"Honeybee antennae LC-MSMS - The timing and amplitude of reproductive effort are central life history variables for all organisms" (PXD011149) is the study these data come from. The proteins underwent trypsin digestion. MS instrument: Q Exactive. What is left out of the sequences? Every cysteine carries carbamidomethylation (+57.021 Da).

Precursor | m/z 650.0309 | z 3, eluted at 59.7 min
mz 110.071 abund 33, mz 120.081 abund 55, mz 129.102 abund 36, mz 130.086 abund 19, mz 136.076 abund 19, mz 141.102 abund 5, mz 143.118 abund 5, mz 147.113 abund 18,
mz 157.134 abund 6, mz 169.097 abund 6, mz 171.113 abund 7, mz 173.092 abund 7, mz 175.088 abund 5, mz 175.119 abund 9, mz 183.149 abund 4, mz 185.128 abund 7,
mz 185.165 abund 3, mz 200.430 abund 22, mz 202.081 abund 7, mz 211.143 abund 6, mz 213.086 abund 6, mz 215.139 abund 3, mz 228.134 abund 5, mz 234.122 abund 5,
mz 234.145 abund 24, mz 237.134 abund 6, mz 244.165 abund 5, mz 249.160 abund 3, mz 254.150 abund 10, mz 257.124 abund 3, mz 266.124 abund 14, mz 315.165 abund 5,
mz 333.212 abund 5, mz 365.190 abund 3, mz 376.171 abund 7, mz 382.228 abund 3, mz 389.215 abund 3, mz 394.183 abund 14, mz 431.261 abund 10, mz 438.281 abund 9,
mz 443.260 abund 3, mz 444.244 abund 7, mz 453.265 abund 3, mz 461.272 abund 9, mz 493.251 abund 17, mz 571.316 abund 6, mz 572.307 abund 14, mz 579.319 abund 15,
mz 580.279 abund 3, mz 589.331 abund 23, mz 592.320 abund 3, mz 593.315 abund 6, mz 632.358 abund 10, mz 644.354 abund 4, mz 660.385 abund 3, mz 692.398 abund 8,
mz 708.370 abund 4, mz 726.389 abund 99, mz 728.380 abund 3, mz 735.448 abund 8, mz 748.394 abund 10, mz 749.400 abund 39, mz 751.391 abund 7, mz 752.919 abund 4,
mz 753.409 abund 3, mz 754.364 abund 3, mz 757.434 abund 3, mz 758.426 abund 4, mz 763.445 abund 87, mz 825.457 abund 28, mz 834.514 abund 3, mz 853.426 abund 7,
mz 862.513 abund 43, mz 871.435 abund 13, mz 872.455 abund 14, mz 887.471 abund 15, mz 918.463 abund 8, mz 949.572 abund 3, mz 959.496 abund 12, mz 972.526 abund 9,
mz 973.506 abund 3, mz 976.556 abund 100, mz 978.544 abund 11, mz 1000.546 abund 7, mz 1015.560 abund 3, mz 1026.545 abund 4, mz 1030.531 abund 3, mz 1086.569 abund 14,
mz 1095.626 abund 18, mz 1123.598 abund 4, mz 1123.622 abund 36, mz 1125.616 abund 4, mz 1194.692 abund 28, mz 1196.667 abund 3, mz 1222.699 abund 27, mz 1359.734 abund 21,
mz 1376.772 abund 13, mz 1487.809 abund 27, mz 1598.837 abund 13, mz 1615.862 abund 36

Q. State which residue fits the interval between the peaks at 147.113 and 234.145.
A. With a residue mass of 87.032, serine (S) matches the gap of 87.032.

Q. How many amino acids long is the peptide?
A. It has 17 residues.

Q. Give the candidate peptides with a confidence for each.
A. APIRPDIVNFVHQQVSK
Estimated confidence: confident, 99%

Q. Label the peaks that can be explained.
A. b9 = 976.556, y6 = 726.389, b7 = 763.445, F immonium = 120.081, b8 = 862.513, b10 = 1123.622, b14 = 1615.862, y1-H2O = 129.102, H immonium = 110.071, y7 = 825.457, a11 = 1194.692, b13 = 1487.809, b11 = 1222.699, y2 = 234.145, y5 = 589.331, y1-NH3 = 130.086, y1 = 147.113, a10 = 1095.626, int(VHQQ) = 493.251, y9 = 1086.569, y5-NH3 = 572.307, int(HQQ) = 394.183, int(HQ) = 266.124, b14-NH3 = 1598.837, b4 = 438.281, y4 = 461.272, y8 = 972.526, a7 = 735.448, y4-NH3 = 444.244, y10++ = 593.315, int(VH) = 237.134, int(PD) = 213.086, int(PI) = 211.143, y5-H2O = 571.316, b2 = 169.097, int(QV) = 228.134, a2 = 141.102, y3 = 333.212, int(QVS) = 315.165, int(PI-CO) = 183.149, parent-NH3+++ = 644.354, b7++ = 382.228, y4-H2O = 443.260, int(VHQ) = 365.190, a8 = 834.514, int(QQ) = 257.124

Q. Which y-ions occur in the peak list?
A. y1, y2, y3, y4, y5, y6, y7, y8, y9 and y10.

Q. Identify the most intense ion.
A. The m/z 976.556 peak is b9, meaning the first 9 residues (APIRPDIVN), charge 1+.

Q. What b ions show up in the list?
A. b2, b4, b7, b8, b9, b10, b11, b13 and b14.

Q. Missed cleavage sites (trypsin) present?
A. No, none.